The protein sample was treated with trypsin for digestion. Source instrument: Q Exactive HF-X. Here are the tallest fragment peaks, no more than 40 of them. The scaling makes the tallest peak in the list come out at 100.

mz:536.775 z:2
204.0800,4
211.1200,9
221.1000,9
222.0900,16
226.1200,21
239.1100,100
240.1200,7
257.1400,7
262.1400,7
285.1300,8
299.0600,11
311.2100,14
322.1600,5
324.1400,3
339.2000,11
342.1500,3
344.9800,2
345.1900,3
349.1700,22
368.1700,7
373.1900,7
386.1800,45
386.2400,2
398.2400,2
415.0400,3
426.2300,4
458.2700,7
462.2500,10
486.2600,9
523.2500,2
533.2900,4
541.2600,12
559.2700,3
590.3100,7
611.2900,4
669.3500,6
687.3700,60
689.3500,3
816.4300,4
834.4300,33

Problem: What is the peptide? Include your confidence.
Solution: THFPGAISDK
Confidence: 0.99
Competing matches: none

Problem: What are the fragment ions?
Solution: a2 = 211.1200, b2-H2O = 221.1000, b2 = 239.1100, y2 = 262.1400, int. PGAI = 339.2000, y3 = 349.1700, b3-H2O = 368.1700, b3 = 386.1800, int. PGAIS = 426.2300, y4 = 462.2500, y5 = 533.2900, int. PGAISD = 541.2600, y6 = 590.3100, b6 = 611.2900, y7-H2O = 669.3500, y7 = 687.3700, y8 = 834.4300

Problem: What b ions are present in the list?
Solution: b2, b3 and b6.

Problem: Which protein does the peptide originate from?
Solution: D-beta-hydroxybutyrate dehydrogenase, mitochondrial (Bdh1, P29147), residues 330 to 339.